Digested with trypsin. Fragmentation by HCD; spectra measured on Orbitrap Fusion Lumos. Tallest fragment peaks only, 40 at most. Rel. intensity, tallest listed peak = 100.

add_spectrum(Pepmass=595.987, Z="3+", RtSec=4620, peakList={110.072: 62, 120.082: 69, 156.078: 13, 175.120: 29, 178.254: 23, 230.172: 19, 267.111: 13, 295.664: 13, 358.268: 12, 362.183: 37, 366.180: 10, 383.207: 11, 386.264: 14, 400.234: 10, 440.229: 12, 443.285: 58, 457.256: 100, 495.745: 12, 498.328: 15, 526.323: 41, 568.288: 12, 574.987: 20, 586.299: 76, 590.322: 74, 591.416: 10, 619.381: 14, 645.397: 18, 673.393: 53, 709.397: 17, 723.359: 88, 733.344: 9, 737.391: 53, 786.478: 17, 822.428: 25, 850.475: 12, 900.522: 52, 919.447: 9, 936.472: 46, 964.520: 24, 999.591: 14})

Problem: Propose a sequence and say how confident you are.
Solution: (tmt)-GVGM(ox)FLNVHEGPQR (confidence 99%)

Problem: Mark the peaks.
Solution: 457.256 = y4; 723.359 = y6; 586.299 = y5; 590.322 = b4; 120.082 = Imm-F; 110.072 = Imm-H; 443.285 = b3; 737.391 = b5; 673.393 = b5-CH4SO; 900.522 = b7-CH4SO; 936.472 = y8; 526.323 = b4-CH4SO; 362.183 = y6++; 175.120 = y1; 822.428 = y7; 964.520 = b7; 230.172 = tag ion; 786.478 = b6-CH4SO; 709.397 = a5; 999.591 = b8-CH4SO; 386.264 = b2; 267.111 = int HE; 440.229 = y4-NH3; 358.268 = a2; 568.288 = y5-H2O; 850.475 = b6; 383.207 = y3-NH3; 400.234 = y3; 366.180 = int VHE; 919.447 = y8-NH3

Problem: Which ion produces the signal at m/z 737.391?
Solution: Identity of m/z 737.391: b5 - the first 5 residues (GVGMF), charge 1+.

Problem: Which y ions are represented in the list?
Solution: y1, y3, y4, y5, y6, y7 and y8.

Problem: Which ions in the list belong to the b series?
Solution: b2, b3, b4, b5, b6 and b7.